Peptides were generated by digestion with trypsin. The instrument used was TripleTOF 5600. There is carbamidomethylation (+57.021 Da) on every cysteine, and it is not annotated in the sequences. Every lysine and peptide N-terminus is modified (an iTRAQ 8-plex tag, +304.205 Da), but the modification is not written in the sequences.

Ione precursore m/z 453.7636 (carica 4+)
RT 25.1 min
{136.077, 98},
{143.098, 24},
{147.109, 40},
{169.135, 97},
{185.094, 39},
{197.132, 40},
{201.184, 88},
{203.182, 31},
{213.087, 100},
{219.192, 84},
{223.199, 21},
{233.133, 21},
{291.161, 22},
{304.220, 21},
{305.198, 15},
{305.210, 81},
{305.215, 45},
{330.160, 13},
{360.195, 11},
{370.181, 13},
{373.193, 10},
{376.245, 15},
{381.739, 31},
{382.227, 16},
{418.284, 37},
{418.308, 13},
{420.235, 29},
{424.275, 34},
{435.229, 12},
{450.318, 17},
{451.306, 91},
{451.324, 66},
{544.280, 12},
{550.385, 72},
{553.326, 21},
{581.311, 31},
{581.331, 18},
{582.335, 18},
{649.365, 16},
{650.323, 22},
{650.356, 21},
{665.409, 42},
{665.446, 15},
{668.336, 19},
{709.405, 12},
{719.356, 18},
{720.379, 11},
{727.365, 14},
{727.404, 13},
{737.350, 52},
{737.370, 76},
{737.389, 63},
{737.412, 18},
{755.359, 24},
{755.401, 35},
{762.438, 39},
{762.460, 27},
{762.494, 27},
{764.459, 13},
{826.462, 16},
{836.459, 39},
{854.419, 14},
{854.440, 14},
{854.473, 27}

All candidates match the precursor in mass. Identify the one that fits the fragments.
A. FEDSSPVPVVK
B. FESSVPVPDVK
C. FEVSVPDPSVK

B, i.e. FESSVPVPDVK. Compare the matched b and y ions: 3 for A, 9 for B and 3 for C.

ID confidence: almost certain, 99%
Ions assigned: 305.210 whole tag; 381.739 y4(2+); 424.275 a1; 451.324 y1; 550.385 y2; 553.326 a2; 581.331 b2; 650.356 b3-H2O; 665.409 y3; 668.336 b3; 737.370 b4-H2O; 755.401 b4; 762.460 y4; 826.462 a5; 836.459 b5-H2O; 854.440 b5